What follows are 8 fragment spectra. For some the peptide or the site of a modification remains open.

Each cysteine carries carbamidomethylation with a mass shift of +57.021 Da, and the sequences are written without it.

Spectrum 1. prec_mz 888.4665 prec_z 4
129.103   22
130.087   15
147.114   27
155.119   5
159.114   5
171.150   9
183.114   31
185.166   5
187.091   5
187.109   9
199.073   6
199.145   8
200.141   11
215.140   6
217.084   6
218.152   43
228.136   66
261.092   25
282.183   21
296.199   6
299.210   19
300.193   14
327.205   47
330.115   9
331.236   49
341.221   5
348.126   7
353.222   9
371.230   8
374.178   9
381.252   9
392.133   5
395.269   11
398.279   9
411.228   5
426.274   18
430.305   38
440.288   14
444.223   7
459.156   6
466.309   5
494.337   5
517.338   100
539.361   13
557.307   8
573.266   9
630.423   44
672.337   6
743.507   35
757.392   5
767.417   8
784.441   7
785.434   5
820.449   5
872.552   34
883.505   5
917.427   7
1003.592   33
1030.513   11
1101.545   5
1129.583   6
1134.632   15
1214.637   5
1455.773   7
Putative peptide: GAVVVLNMVEASREIASTLMESEMMEILSVLAK
Match probability: 0.99
Ion assignments:
129.10	y1-H2O+
130.09	y1-NH3+
147.11	y1+
159.11	internal SV-CO
171.15	internal VV-CO
187.11	internal SV
199.07	internal ES-H2O
199.15	internal VV
200.14	a3+
215.14	internal TL
217.08	internal ES
218.15	y2+
228.14	b3+
261.09	internal ME
282.18	internal LSV-H2O
299.21	a4+
300.19	internal LSV
327.21	b4+
330.12	internal MES-H2O
331.24	y3+
348.13	internal MES
371.23	internal SVLA
374.18	internal LME
392.13	internal EMM
398.28	a5+
426.27	b5+
430.31	y4+
444.22	internal EASR
517.34	y5+
539.36	b6+
630.42	y6+
743.51	y7+
767.42	b8-NH3+
784.44	b8+
820.45	b16++
872.55	y8+
883.51	b9+
1003.59	y9+
1134.63	y10+
1455.77	b14+

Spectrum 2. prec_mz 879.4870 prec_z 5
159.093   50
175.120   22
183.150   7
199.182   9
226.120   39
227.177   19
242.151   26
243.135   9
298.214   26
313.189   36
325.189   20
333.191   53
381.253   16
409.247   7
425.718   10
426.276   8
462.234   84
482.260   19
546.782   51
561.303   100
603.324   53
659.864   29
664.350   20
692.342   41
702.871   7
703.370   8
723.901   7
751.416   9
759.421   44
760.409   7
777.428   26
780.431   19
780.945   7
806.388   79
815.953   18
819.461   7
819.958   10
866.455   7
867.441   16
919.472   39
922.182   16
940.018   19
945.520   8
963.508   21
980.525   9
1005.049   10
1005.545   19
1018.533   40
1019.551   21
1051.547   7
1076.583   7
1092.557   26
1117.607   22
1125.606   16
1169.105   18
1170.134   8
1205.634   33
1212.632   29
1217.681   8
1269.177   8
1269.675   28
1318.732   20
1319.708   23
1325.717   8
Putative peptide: IPQVTTHWLEILQALLLSSNQELQHRGAVVVLNMVEASR
Match probability: 0.98
Ion assignments:
159.09	W immonium
175.12	y1+
183.15	a2+
199.18	internal IL-CO
226.12	internal PQ
227.18	internal IL
242.15	internal LQ
243.14	internal LE
298.21	internal ALL
313.19	internal LQA
325.19	internal PQV
333.19	y3+
426.28	internal ILQA
462.23	y4+
482.26	b8++
561.30	y5+
603.32	b10++
659.86	b11++
664.35	y13-NH3++
692.34	y6+
759.42	b7-H2O+
760.41	b7-NH3+
777.43	b7+
780.43	b13++
806.39	y7+
815.95	b14++
819.46	y15++
819.96	y15++ iso1
919.47	y8+
940.02	y17++
945.52	y26+++
963.51	b8+
1018.53	y9+
1076.58	b9+
1117.61	y10+
1125.61	y20++
1169.11	y21++
1205.63	b10+
1212.63	y22++
1269.18	y23++
1318.73	b11+
1325.72	y24++

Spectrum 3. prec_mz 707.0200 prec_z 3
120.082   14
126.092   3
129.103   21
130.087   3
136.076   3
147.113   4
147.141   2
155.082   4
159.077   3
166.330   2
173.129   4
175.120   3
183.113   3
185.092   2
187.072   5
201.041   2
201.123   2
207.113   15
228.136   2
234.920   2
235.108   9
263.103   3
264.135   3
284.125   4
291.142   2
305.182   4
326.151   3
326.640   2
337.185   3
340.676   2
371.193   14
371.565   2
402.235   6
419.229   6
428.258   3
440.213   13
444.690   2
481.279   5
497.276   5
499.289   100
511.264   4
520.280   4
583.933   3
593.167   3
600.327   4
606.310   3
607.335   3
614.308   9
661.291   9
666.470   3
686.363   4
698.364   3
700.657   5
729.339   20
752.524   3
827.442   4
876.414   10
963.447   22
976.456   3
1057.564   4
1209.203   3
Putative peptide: (ac)-ETGKLKGEATVSFDDPPSAK
Match probability: 0.90
Ion assignments:
120.08	F immonium
129.10	y1-H2O+
130.09	y1-NH3+
147.11	y1+
159.08	internal TG
185.09	internal PS
187.07	internal GE
201.12	y2-NH3+
207.11	internal SF-CO
235.11	internal SF
263.10	internal FD
305.18	y3+
402.24	y4+
440.21	b4-H2O+
481.28	y5-H2O+
499.29	y5+
520.28	b10-H2O++
614.31	y6+
729.34	y7+
876.41	y8+
963.45	y9+
1057.56	b10+

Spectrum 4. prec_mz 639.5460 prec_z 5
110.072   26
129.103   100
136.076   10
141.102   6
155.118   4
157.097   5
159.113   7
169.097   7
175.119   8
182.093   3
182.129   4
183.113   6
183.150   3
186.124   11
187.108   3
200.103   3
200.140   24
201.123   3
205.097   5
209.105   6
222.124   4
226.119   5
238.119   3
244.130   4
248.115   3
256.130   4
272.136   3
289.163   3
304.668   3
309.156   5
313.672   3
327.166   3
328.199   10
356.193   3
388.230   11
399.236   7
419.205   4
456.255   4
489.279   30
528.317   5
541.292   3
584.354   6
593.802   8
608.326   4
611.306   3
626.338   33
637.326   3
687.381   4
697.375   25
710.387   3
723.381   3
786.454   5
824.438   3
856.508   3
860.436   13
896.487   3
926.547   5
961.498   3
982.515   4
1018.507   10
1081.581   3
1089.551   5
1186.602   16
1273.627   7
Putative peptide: AKQAGKSVGVVTTTRVQHASPAGTYAHTVNR selected as M+1
Match probability: 0.90
Ion assignments:
110.07	H immonium
129.10	internal VG-CO
136.08	Y immonium
141.10	internal PA-CO
157.10	internal VG
159.11	internal SV-CO
169.10	internal PA
175.12	y1+
182.13	b2-H2O+
183.11	b2-NH3+
186.12	internal GK
187.11	internal SV
200.10	internal QA
200.14	b2+
201.12	internal VT
209.11	internal HA
226.12	internal PAG
238.12	internal ASP-H2O
244.13	internal SVG
256.13	internal ASP
272.14	y2-NH3+
289.16	y2+
304.67	y5-H2O++
313.67	y5++
327.17	internal ASPA
328.20	b3+
388.23	y3+
399.24	b4+
456.26	b5+
489.28	y4+
584.35	b6+
593.80	y11++
608.33	y5-H2O+
626.34	y5+
637.33	y12++
697.38	y6+
723.38	y20+++
856.51	b17++
860.44	y7+
926.55	b10+
961.50	y8+
1018.51	y9+
1089.55	y10+
1186.60	y11+
1273.63	y12+

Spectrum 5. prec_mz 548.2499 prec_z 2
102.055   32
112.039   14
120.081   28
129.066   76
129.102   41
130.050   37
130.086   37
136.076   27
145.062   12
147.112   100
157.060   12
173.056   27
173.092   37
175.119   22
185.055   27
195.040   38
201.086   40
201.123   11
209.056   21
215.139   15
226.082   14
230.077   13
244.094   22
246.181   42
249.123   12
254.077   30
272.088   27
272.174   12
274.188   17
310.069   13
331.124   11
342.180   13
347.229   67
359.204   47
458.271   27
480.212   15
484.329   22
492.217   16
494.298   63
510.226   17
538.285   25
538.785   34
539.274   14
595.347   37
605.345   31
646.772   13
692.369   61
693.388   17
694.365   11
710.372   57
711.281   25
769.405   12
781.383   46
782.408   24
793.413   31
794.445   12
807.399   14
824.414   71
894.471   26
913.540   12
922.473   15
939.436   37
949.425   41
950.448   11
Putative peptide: (ac)-NDNDTFTVK
Match probability: 0.99
Ion assignments:
120.08	F immonium
129.07	a1+
129.10	y1-H2O+
130.09	y1-NH3+
147.11	y1+
157.06	b1+
201.12	internal TV
230.08	internal DN
244.09	a2+
246.18	y2+
249.12	internal TF
254.08	b2-H2O+
272.09	b2+
331.12	internal NDT
347.23	y3+
494.30	y4+
595.35	y5+
692.37	y6-H2O+
710.37	y6+
824.41	y7+
939.44	y8+

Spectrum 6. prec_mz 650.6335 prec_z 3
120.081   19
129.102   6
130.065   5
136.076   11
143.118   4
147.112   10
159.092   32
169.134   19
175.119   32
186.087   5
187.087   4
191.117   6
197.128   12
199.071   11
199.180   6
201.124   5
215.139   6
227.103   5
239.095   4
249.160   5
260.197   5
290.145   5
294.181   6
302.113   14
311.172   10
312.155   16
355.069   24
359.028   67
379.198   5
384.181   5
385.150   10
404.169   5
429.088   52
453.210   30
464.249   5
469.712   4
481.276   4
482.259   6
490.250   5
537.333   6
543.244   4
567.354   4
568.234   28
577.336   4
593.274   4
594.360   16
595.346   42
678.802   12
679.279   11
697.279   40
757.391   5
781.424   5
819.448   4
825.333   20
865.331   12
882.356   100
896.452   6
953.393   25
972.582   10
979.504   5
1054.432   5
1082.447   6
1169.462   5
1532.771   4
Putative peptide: PVN(deam)LGLWDTAGQEDYDR
Match probability: 0.99
Ion assignments:
136.08	Y immonium
159.09	W immonium
169.13	a2+
175.12	y1+
186.09	internal GQ
197.13	b2+
290.15	y2+
302.11	internal WD
312.16	b3+
404.17	y6-H2O++
453.21	y3+
464.25	b5-H2O+
482.26	b5+
568.23	y4+
577.34	b6-H2O+
595.35	b6+
697.28	y5+
781.42	b7+
825.33	y6+
865.33	y7-NH3+
882.36	y7+
896.45	b8+
953.39	y8+
1054.43	y9+
1169.46	y10+

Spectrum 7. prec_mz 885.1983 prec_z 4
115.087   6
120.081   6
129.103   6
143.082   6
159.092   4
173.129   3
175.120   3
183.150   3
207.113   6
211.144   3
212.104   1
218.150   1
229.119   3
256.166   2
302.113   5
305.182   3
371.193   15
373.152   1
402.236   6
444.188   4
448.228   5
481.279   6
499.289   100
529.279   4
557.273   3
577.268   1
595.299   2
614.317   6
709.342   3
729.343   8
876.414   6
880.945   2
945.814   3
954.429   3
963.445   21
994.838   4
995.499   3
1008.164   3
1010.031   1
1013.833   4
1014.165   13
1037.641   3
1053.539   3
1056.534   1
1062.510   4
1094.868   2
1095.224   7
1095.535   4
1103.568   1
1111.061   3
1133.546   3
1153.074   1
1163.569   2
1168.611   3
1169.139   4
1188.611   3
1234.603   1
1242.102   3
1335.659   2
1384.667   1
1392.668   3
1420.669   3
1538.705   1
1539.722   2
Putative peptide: KTGKPMIN(deam)LYTDKDTGKPKGEATVSFDDPPSAK
Match probability: 0.70
Lower-ranked matches: KTGKPMINLYTDKDTGKPKGEATVSFDDPPSAK selected as M+1 (confidence 0.20)
Ion assignments (top candidate):
120.08	F immonium
129.10	y1-H2O+
218.15	y2+
229.12	internal IN(deam)
305.18	y3+
402.24	y4+
481.28	y5-H2O+
499.29	y5+
614.32	y6+
729.34	y7+
876.41	y8+
880.95	precursor-NH3++++
963.45	y9+
1013.83	b28+++
1014.17	b28+++ iso1
1062.51	y10+
1103.57	y31+++
1163.57	y11+
1234.60	y12+
1420.67	y14+

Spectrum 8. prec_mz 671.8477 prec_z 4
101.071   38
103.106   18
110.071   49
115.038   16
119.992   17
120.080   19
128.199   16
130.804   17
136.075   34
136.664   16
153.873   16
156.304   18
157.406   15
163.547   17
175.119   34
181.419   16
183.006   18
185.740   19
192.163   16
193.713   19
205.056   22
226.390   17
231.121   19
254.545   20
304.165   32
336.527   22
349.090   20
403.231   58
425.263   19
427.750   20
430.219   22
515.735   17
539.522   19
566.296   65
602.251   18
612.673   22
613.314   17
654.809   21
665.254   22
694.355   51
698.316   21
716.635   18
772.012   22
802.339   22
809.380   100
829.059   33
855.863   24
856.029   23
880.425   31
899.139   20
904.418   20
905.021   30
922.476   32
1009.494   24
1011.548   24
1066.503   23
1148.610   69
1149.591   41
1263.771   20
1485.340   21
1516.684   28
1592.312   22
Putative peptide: (ac)-LLRFQSSHHPTDITSLDQYVER
Match probability: 0.90
Ion assignments:
101.07	Q immonium
110.07	H immonium
120.08	F immonium
136.08	Y immonium
175.12	y1+
304.17	y2+
403.23	y3+
566.30	y4+
694.36	y5+
809.38	y6+
922.48	y7+
1009.49	y8+
1011.55	b8+
1148.61	b9+

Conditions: Species of origin: Homo sapiens. Digestion: trypsin. For these spectra the fragmentation method was HCD.